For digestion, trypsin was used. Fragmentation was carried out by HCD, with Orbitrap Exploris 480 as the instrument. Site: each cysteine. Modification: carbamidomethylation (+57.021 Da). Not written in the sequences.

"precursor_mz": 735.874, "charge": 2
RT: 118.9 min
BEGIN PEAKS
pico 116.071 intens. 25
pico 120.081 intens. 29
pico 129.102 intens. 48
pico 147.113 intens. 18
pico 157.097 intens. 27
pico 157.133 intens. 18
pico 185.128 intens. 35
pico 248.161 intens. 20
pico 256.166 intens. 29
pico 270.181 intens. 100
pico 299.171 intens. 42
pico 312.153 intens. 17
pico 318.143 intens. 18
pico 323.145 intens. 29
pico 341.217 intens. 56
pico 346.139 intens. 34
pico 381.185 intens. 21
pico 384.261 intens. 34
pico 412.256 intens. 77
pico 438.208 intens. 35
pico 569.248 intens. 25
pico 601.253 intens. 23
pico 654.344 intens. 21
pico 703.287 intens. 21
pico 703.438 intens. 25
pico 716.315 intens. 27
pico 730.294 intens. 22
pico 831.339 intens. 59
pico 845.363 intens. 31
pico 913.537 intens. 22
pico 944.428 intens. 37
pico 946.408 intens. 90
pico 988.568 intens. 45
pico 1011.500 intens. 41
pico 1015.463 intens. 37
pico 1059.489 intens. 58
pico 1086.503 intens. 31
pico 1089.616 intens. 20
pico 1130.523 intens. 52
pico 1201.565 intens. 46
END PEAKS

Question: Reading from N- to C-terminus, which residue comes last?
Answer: Proline [P].

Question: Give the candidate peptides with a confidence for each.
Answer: GVIAALTEFMGHQP
Estimated probability: 99%

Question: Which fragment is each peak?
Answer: 116.071 (y1+) | 381.185 (y3+) | 438.208 (y4+) | 569.248 (y5+) | 716.315 (y6+) | 845.363 (y7+) | 946.408 (y8+) | 1059.489 (y9+) | 1130.523 (y10+) | 1201.565 (y11+) | 157.097 (b2+) | 270.181 (b3+) | 341.217 (b4+) | 412.256 (b5+) | 129.102 (a2+) | 384.261 (a5+) | 157.133 (IA-CO internal) | 185.128 (IA internal) | 256.166 (IAA internal) | 323.145 (GHQ internal) | 120.081 (immonium F)